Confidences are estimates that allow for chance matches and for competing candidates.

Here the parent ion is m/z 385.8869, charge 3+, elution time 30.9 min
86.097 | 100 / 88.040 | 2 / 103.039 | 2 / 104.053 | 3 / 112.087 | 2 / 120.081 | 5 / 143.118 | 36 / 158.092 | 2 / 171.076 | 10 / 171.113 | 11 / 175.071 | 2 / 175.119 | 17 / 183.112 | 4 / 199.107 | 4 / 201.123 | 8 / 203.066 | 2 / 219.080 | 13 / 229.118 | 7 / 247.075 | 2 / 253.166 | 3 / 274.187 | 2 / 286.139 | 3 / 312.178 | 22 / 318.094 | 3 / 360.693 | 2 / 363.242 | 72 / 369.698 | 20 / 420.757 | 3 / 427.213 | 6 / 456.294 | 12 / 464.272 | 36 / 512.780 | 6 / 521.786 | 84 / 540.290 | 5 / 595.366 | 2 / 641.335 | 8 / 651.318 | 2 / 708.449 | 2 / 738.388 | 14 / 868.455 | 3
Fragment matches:
175.119	y1 +R
456.294	y4 +PAL
363.242	y6++ +LR
420.757	y7++ +D
464.272	y8++ +S
521.786	y9++ +D
229.118	b2 +ID
868.455	b8
158.092	y1-NH3
595.366	y5-NH3
708.449	y6-NH3
512.780	y9-H2O++
201.123	a2
175.071	int DS-CO
203.066	int DS
318.094	int DSD
86.097	imm. L/I
88.040	imm. D
112.087	imm. R-NH3
Leading candidate: IDSDLRPALR - confident, 99%
Modified residues: none
Elemental formula: C49H86N16O16
Monoisotopic mass: 1154.6408 Da
Precursor error: -1.6 ppm
Matched intensity: 67%
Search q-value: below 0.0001
Protein match: Cobyrinic acid a,c-diamide synthase (Pden_1306, A1B1L7)
Protein positions: 95-104
Species: Paracoccus denitrificans
Residues whose order the peaks leave open: L5-R6, P7-A8
Apparently also in the isolation window: AVDMPTIDHR, 3+, precursor 385.52. Ions: b2 171.113, b3 286.139, y2 312.178, y4 540.290, y5 641.335, y6 738.388

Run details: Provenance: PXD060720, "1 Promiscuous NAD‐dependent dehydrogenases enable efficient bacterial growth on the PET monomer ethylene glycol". Taxonomy: Paracoccus denitrificans SD1. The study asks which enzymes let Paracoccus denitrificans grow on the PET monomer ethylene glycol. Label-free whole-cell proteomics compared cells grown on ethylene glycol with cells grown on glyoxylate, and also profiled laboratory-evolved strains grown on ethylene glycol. Sample conditions: material: cells. The peptides result from digestion with trypsin. The spectra come from Orbitrap Exploris 480, and fragmentation was by HCD.